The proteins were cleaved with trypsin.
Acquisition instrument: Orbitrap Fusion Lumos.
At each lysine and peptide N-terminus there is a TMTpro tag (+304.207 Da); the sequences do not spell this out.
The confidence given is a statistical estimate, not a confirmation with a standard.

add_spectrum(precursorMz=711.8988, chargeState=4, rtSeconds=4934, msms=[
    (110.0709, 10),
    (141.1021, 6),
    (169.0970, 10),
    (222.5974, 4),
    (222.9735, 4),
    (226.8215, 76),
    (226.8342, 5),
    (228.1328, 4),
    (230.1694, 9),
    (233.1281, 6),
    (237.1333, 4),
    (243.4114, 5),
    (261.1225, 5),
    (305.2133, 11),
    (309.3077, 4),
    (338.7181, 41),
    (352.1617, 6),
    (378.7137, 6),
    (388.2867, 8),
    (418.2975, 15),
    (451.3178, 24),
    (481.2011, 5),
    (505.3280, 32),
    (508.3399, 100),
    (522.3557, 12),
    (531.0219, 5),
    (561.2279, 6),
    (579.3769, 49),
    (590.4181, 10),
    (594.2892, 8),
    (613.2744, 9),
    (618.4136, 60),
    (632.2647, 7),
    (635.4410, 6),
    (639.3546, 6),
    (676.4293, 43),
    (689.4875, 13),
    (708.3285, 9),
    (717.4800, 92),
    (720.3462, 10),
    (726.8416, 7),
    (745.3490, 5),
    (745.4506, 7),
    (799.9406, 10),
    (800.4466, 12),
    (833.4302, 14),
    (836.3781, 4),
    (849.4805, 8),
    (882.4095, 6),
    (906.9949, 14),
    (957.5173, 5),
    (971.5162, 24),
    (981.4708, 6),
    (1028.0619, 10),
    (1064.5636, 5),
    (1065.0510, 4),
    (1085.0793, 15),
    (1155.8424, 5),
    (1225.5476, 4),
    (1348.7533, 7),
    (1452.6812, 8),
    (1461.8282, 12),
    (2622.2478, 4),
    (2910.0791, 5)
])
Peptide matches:
1. LSLVPYGNEAIHVDELNPAGK (confident, 99%)
Modifications: only the fixed ones; Error: -0.6 ppm; Explained intensity: 71%; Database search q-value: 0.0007
Assignments: 110.0709: Imm-H | 141.1021: int(PA-CO) | 169.0970: int(PA) | 228.1328: int(LN) | 233.1281: int(PY-CO) | 237.1333: int(HV) | 261.1225: int(PY) | 305.2133: intact tag | 338.7181: y4++ | 352.1617: int(HVD) | 418.2975: b1 | 451.3178: y1 | 481.2011: int(HVDE) | 505.3280: b2 | 508.3399: y2 | 561.2279: int(PYGNE) | 579.3769: y3 | 590.4181: a3 | 618.4136: b3 | 632.2647: int(PYGNEA) | 676.4293: y4 | 689.4875: a4 | 717.4800: b4 | 799.9406: b12++ | 800.4466: b12++ iso1 | 849.4805: b13++ | 906.9949: b14++ | 971.5162: b15++ | 1028.0619: b16++ | 1064.5636: y17++ | 1085.0793: b17++ | 1348.7533: b10 | 1461.8282: b11